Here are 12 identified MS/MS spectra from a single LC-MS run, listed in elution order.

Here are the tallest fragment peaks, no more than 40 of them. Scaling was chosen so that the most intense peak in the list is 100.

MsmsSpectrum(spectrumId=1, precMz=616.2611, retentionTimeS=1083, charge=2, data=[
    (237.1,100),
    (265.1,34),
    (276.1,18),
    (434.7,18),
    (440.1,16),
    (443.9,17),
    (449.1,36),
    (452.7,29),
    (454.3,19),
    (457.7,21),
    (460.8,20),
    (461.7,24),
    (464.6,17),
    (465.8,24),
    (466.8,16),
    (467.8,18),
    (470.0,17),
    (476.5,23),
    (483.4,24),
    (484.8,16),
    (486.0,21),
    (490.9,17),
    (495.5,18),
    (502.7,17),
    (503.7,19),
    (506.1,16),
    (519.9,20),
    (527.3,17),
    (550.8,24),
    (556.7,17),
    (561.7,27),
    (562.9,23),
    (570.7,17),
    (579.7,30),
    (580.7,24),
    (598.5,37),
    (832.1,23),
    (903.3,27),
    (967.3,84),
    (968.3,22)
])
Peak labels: 276.1 -> y(2)+, 449.1 -> y(7)++, 967.3 -> y(8)+, 265.1 -> b(2)+, 237.1 -> a(2)+, 968.3 -> y(8)+ isotope
ID: TYAEM[+15.9949]TQDEK
Confidence in the match: 0.90
Mods: oxidation on M5

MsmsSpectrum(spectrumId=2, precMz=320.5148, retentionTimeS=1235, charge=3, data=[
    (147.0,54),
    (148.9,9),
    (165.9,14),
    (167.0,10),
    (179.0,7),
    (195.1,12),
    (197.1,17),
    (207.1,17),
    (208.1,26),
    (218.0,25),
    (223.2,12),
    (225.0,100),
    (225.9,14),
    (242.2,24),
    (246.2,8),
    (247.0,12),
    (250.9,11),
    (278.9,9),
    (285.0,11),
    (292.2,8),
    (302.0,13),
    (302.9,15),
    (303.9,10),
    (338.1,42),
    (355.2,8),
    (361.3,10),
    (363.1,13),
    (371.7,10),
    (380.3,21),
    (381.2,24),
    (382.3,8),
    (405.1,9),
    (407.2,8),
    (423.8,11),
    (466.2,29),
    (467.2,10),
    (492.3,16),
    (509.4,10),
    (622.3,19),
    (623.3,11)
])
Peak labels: 147.0 -> y(1)+, 218.0 -> y(2)+, 381.2 -> y(3)+, 509.4 -> y(4)+, 622.3 -> y(5)+, 380.3 -> y(6)++, 423.8 -> y(7)++, 338.1 -> b(3)+, 407.2 -> b(7)++, 246.2 -> y(4)-H2O++, 382.3 -> y(3)+ isotope
ID: LSHIQYAK
Confidence in the match: 0.99
Mods: none

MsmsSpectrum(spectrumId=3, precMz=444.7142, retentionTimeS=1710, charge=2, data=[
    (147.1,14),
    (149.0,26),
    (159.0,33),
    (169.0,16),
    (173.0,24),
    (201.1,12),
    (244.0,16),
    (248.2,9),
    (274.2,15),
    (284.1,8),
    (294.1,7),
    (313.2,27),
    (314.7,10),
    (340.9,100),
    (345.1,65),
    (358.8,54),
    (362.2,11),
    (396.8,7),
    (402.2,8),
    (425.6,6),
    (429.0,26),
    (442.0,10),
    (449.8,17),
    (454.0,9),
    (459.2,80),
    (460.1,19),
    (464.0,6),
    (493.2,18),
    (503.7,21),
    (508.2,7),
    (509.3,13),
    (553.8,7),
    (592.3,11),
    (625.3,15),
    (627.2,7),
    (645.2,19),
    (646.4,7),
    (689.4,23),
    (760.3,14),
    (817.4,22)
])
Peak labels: 147.1 -> y(1)+, 248.2 -> y(2)+, 362.2 -> y(3)+, 459.2 -> y(4)+, 645.2 -> y(5)+, 760.3 -> y(6)+, 817.4 -> y(7)+, 244.0 -> b(3)+, 627.2 -> y(5)-H2O+, 402.2 -> a(4)+, 159.0 -> immonium W, 460.1 -> y(4)+ isotope, 646.4 -> y(5)+ isotope
ID: AGDWPNTK
Confidence in the match: 0.99
Mods: none

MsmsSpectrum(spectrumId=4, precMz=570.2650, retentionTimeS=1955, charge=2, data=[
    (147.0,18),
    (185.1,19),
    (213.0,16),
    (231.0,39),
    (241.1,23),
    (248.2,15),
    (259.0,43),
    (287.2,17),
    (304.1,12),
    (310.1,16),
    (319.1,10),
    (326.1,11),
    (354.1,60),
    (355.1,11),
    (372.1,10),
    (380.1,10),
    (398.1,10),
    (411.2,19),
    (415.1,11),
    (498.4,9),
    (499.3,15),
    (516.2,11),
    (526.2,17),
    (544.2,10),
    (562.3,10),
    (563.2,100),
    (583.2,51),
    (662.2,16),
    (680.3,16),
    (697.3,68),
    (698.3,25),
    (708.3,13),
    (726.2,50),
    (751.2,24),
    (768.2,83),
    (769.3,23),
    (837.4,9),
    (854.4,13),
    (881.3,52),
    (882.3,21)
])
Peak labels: 147.0 -> y(1)+, 310.1 -> y(2)+, 411.2 -> y(3)+, 526.2 -> y(4)+, 583.2 -> y(5)+, 697.3 -> y(6)+, 768.2 -> y(7)+, 881.3 -> y(8)+, 259.0 -> b(2)+, 372.1 -> b(3)+, 680.3 -> y(6)-NH3+, 241.1 -> b(2)-H2O+, 354.1 -> b(3)-H2O+, 231.0 -> a(2)+, 415.1 -> a(4)+, 355.1 -> b(3)-H2O+ isotope, 698.3 -> y(6)+ isotope, 769.3 -> y(7)+ isotope, 882.3 -> y(8)+ isotope
ID: EELANGDTYK
Confidence in the match: 0.99
Mods: none

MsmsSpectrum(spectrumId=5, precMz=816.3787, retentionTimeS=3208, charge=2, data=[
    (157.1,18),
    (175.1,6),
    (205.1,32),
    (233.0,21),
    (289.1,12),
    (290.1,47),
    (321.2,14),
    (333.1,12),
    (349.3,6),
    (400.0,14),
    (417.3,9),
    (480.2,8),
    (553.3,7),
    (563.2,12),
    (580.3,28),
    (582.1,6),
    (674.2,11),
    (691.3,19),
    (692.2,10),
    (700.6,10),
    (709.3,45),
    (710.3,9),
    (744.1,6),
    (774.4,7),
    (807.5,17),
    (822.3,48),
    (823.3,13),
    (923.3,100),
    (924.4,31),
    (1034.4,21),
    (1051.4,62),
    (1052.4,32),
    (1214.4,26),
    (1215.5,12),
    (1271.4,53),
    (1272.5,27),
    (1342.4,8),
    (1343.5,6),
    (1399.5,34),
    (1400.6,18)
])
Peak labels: 175.1 -> y(1)+, 289.1 -> y(2)+, 417.3 -> y(3)+, 580.3 -> y(4)+, 822.3 -> y(6)+, 923.3 -> y(7)+, 1051.4 -> y(8)+, 1214.4 -> y(9)+, 1271.4 -> y(10)+, 1342.4 -> y(11)+, 1399.5 -> y(12)+, 700.6 -> y(12)++, 233.0 -> b(2)+, 290.1 -> b(3)+, 1215.5 -> b(11)+, 1343.5 -> b(12)+, 157.1 -> y(1)-H2O+, 205.1 -> a(2)+, 333.1 -> a(4)+, 553.3 -> a(6)+, 400.0 -> b(5)-H2O+ or y(3)-NH3+, 563.2 -> b(6)-H2O+ or y(4)-NH3+, 709.3 -> y(5)+ or b(7)+, 1034.4 -> b(10)-H2O+ or y(8)-NH3+, 807.5 -> p-H2O++, 823.3 -> y(6)+ isotope, 924.4 -> y(7)+ isotope, 1272.5 -> y(10)+ isotope, 1400.6 -> y(12)+ isotope
ID: TMGAGYQTLEYQNR
Confidence in the match: 0.99
Mods: none

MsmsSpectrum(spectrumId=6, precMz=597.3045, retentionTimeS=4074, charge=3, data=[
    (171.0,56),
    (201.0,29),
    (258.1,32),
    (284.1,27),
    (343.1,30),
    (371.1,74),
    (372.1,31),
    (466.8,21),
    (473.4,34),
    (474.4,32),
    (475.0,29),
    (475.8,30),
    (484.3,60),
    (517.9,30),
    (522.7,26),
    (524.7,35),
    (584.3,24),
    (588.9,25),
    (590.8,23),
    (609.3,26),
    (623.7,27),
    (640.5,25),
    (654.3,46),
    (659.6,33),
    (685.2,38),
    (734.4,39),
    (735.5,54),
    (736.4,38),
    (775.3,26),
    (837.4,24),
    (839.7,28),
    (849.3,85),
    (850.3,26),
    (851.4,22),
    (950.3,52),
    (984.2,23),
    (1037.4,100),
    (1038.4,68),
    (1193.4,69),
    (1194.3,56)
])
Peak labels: 284.1 -> y(2)+, 734.4 -> y(6)+, 849.3 -> y(7)+, 950.3 -> y(8)+, 475.8 -> y(8)++, 1037.4 -> y(9)+, 1193.4 -> y(11)+, 775.3 -> y(14)++, 171.0 -> b(2)+, 484.3 -> b(5)+, 654.3 -> b(7)+, 466.8 -> y(8)-H2O++, 371.1 -> y(3)+ or b(4)+, 850.3 -> y(7)+ isotope, 1038.4 -> y(9)+ isotope, 1194.3 -> y(11)+ isotope
ID: IGAEILGVSTDSEFSHK
Confidence in the match: 0.99
Mods: none

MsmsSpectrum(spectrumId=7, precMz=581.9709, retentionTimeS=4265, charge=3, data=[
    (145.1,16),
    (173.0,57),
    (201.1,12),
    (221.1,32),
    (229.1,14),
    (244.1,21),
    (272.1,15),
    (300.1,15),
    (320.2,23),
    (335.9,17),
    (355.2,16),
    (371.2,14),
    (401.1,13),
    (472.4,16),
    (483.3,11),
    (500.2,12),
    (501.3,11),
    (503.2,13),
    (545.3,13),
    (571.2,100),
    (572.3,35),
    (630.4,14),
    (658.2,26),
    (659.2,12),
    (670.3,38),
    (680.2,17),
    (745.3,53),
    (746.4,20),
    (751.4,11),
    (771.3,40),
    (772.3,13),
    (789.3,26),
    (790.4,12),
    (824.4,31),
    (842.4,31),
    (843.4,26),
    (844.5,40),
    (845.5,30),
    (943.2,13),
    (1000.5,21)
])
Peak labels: 244.1 -> y(2)+, 500.2 -> y(4)+, 571.2 -> y(5)+, 670.3 -> y(6)+, 771.3 -> y(7)+, 842.4 -> y(8)+, 173.0 -> b(2)+, 272.1 -> b(3)+, 401.1 -> b(4)+, 201.1 -> b(4)++, 658.2 -> b(7)+, 789.3 -> b(8)+, 355.2 -> y(3)-NH3+, 145.1 -> a(2)+, 572.3 -> y(5)+ isotope, 659.2 -> b(7)+ isotope, 772.3 -> y(7)+ isotope, 790.4 -> b(8)+ isotope
ID: TAVEAGEMLATVAQQPK
Confidence in the match: 0.99
Mods: none

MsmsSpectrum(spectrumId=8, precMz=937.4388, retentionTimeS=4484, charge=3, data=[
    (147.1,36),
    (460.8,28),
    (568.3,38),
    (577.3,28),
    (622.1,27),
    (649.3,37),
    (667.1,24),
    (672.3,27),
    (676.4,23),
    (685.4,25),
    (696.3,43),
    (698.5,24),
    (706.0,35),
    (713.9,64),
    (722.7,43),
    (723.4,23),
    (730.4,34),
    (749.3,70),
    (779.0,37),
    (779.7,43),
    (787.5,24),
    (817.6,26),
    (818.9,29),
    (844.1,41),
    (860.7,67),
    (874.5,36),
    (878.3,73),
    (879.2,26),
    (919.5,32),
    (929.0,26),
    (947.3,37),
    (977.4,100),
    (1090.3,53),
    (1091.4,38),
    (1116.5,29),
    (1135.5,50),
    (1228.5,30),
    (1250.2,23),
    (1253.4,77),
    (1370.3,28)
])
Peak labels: 147.1 -> y(1)+, 577.3 -> y(7)+, 749.3 -> y(9)+, 878.3 -> y(10)+, 977.4 -> y(11)+, 1090.3 -> y(12)+, 676.4 -> b(6)+, 947.3 -> b(8)+, 1228.5 -> b(11)+, 722.7 -> b(13)++, 779.7 -> b(14)++, 860.7 -> b(15)++, 713.9 -> b(13)-H2O++, 1253.4 -> y(13)+ or b(24)++, 879.2 -> y(10)+ isotope, 1091.4 -> y(12)+ isotope
ID: LADC[+57.0215]SERDPALSEIYIVEGDSAGGSAK
Confidence in the match: 0.90
Mods: carbamidomethylation on C4

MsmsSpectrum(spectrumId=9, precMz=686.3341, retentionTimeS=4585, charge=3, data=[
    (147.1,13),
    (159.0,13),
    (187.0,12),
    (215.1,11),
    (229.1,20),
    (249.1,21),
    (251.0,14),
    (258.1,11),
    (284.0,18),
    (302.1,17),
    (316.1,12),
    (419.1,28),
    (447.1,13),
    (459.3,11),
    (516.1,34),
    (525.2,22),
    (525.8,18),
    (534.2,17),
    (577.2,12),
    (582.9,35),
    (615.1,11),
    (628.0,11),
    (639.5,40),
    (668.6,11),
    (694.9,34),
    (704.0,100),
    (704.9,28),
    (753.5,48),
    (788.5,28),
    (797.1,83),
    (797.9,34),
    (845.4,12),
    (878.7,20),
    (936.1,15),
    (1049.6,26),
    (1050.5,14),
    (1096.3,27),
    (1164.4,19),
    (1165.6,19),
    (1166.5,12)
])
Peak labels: 147.1 -> y(1)+, 316.1 -> y(5)++, 845.4 -> y(7)+, 1049.6 -> y(9)+, 525.2 -> y(9)++, 1164.4 -> y(10)+, 582.9 -> y(10)++, 639.5 -> y(11)++, 704.0 -> y(12)++, 753.5 -> y(13)++, 797.1 -> y(14)++, 878.7 -> y(15)++, 936.1 -> y(16)++, 187.0 -> b(2)+, 302.1 -> b(3)+, 258.1 -> y(2)-NH3+, 694.9 -> y(12)-H2O++, 284.0 -> b(3)-H2O+, 534.2 -> b(5)-H2O+, 159.0 -> a(2)+, 1050.5 -> y(9)+ isotope
ID: EGDYSVEIDGFTLRAEQK
Confidence in the match: 0.99
Mods: none

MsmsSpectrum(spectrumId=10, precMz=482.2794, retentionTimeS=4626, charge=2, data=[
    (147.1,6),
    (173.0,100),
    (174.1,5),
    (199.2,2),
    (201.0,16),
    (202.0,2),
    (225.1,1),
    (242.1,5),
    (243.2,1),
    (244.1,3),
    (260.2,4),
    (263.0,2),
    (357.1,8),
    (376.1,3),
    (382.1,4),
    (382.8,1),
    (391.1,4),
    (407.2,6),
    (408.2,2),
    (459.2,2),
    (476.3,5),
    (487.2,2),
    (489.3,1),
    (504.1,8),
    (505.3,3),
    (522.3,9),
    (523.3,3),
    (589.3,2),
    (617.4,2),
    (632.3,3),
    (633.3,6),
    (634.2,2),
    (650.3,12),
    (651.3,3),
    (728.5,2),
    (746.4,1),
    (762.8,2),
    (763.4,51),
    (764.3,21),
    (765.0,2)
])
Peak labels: 147.1 -> y(1)+, 260.2 -> y(2)+, 407.2 -> y(3)+, 522.3 -> y(4)+, 650.3 -> y(5)+, 763.4 -> y(6)+, 382.1 -> y(6)++, 201.0 -> b(2)+, 242.1 -> y(2)-H2O+, 504.1 -> y(4)-H2O+, 632.3 -> y(5)-H2O+, 633.3 -> y(5)-NH3+, 173.0 -> a(2)+, 408.2 -> y(3)+ isotope, 523.3 -> y(4)+ isotope, 634.2 -> y(5)-NH3+ isotope, 651.3 -> y(5)+ isotope, 764.3 -> y(6)+ isotope
ID: SILQDFIK
Confidence in the match: 0.99
Mods: none

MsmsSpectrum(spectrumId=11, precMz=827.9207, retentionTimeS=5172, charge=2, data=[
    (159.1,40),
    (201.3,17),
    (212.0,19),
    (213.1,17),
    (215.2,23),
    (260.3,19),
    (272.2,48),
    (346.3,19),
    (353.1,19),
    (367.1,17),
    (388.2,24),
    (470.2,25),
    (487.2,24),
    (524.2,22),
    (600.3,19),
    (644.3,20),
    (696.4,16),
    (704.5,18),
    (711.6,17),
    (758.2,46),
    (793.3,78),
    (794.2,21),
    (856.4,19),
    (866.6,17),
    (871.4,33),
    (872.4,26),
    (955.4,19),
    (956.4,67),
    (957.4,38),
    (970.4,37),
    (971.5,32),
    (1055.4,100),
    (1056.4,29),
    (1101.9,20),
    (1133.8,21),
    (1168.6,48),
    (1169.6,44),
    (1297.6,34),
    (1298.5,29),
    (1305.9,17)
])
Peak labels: 260.3 -> y(2)+, 793.3 -> y(7)+, 956.4 -> y(8)+, 1055.4 -> y(9)+, 1168.6 -> y(10)+, 1297.6 -> y(11)+, 159.1 -> b(2)+, 487.2 -> b(5)+, 600.3 -> b(6)+, 388.2 -> y(7)-H2O++, 704.5 -> y(12)-H2O++, 212.0 -> b(3)-H2O+, 470.2 -> b(5)-NH3+, 794.2 -> y(7)+ isotope, 957.4 -> y(8)+ isotope, 1056.4 -> y(9)+ isotope, 1169.6 -> y(10)+ isotope, 1298.5 -> y(11)+ isotope
ID: GTAQEIVYGAFEEIK
Confidence in the match: 0.99
Mods: none

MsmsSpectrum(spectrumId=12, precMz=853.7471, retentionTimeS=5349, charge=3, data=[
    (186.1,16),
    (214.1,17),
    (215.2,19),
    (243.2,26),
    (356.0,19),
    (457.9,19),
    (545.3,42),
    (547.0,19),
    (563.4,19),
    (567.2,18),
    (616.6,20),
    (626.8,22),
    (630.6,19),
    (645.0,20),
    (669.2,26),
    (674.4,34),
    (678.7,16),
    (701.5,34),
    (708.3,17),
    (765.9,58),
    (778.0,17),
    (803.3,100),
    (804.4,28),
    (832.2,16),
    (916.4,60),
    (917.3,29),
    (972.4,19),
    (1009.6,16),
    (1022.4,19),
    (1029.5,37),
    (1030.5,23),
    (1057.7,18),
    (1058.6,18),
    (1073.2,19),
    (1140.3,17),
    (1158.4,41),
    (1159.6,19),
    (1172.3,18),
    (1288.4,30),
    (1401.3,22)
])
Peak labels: 545.3 -> y(5)+, 674.4 -> y(6)+, 803.3 -> y(7)+, 916.4 -> y(8)+, 1029.5 -> y(9)+, 1158.4 -> y(10)+, 616.6 -> b(11)++, 1288.4 -> b(12)+, 645.0 -> b(12)++, 701.5 -> b(13)++, 765.9 -> b(14)++, 804.4 -> y(7)+ isotope, 917.3 -> y(8)+ isotope, 1030.5 -> y(9)+ isotope, 1159.6 -> y(10)+ isotope
ID: TPDSTHNFDTDGIELIEEGSILR
Confidence in the match: 0.90
Mods: none

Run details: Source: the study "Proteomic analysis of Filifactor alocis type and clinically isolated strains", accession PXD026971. Origin (species): Filifactor alocis. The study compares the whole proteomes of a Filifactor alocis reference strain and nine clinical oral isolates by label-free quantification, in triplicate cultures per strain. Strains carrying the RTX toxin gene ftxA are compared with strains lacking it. Conditions of this sample: material: cells; medium: fastidious anaerobe agar; time: 3 days; extract: tryptic digest (PreOmics iST). The enzyme used for digestion was trypsin. Run on Orbitrap Fusion, fragmented with HCD. Fragment masses are of low resolution, good to about 0.5 m/z.